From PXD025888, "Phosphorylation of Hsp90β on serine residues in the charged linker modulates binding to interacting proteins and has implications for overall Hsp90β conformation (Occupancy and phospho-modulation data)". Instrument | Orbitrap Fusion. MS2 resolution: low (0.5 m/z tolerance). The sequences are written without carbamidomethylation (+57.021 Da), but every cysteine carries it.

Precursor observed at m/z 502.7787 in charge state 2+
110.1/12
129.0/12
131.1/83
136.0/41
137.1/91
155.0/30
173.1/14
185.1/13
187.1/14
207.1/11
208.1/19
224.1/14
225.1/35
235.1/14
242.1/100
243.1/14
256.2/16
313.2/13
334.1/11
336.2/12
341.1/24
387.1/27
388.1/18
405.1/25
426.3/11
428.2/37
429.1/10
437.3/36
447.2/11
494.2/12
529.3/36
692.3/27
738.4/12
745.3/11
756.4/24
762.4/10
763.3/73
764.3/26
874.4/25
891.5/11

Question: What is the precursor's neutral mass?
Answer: Taking the proton mass 1.00728 off the m/z and then multiplying by 2 gives 1003.543 Da.

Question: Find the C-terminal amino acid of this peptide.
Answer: Lysine [K].

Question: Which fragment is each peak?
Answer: 242.1 (y(2) or b(2)) | 137.1 (y(1)-H2O) | 763.3 (y(7)) | 136.0 (Y immonium) | 428.2 (y(4)) | 437.3 (y(8)-H2O++) | 529.3 (y(5)) | 225.1 (b(2)-NH3 or y(2)-NH3) | 155.0 (y(1)) | 692.3 (y(6)) | 764.3 (y(7) isotope) | 874.4 (y(8)-NH3) | 341.1 (y(3)) | 224.1 (b(2)-H2O or y(2)-H2O) | 313.2 (b(3)) | 745.3 (b(7)-H2O or y(7)-H2O) | 891.5 (y(8)) | 429.1 (y(4) isotope)

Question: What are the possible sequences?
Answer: LQAYTSVSK(+8)
Estimated confidence: confident
Also possible: none

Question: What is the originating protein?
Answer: Nck-associated protein 1 (NCKAP1, Q9Y2A7), residues 493 to 501.

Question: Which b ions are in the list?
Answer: b3.